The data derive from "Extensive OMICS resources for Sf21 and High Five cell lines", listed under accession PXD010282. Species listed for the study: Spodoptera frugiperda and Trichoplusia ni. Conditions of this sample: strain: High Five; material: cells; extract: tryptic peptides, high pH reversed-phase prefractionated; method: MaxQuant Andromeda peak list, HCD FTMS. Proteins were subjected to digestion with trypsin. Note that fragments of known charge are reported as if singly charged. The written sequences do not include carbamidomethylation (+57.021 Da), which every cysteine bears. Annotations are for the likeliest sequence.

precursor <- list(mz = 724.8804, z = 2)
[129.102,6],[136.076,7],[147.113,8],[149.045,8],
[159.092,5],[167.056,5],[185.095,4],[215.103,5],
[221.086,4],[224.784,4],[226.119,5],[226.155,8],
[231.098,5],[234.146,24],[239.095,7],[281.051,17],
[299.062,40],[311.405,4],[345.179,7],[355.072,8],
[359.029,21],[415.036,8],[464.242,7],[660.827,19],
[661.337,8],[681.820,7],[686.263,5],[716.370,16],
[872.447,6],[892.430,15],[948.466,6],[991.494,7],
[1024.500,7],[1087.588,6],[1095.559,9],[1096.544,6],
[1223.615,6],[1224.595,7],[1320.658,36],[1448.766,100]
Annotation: 147.113 y(1)+ +K; 234.146 y(2)+ +S; 464.242 y(4)+ +TE; 1024.500 y(8)+; 1095.559 y(9)+ +A; 1223.615 y(10)+ +Q; 1320.658 y(11)+ +P; 660.827 y(11)++; 226.155 b(2)+ +KP; 872.447 b(7)+; 129.102 y(1)-H2O+; 345.179 y(3)-H2O+; 716.370 precursor-NH3++; 1448.766 precursor+; 159.092 immonium W
Possible identities: {"KPQAFNWLTESK": "very high, 99%"}
Theoretical neutral mass: 1447.7460 Da
Error: +0.2 ppm
Bonds covered: 8 of 11
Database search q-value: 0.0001
From protein: 2-hydroxyacyl-CoA lyase (LOC113492403, A0A7E5VBS4)
Taxon: Trichoplusia ni
Observed mass: 1447.746 Da